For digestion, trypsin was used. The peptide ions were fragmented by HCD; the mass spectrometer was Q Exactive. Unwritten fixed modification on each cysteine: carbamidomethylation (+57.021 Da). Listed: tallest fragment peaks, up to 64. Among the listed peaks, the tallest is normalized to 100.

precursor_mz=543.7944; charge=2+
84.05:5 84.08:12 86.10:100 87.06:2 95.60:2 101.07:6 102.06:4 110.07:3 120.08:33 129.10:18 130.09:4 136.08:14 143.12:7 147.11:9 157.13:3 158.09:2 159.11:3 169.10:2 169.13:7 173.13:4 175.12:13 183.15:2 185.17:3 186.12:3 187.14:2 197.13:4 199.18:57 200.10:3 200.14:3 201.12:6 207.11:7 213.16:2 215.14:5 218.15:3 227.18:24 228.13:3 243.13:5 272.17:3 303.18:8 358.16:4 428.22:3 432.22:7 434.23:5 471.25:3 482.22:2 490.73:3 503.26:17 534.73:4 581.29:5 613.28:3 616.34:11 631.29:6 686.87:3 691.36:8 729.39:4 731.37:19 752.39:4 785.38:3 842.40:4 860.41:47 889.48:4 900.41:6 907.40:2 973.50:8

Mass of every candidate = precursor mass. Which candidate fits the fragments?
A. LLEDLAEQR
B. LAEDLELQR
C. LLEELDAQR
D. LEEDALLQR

LLEDLAEQR, labeled A. Matched b and y ions by option: 10 for A, 3 for B, 6 for C and 4 for D.

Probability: 0.99
Annotation:
immonium L/I 86.10
a2 199.18
y7 860.41
b2 227.18
y6 731.37
y4 503.26
y1 175.12
y5 616.34
y2 303.18
y8 973.50
y3 432.22
immonium Q 101.07
immonium E-H2O 84.05
int(LE-CO) 215.14
int(LE) 243.13
y7-H2O 842.40
immonium E 102.06
int(LED) 358.16
b4 471.25
y1-NH3 158.09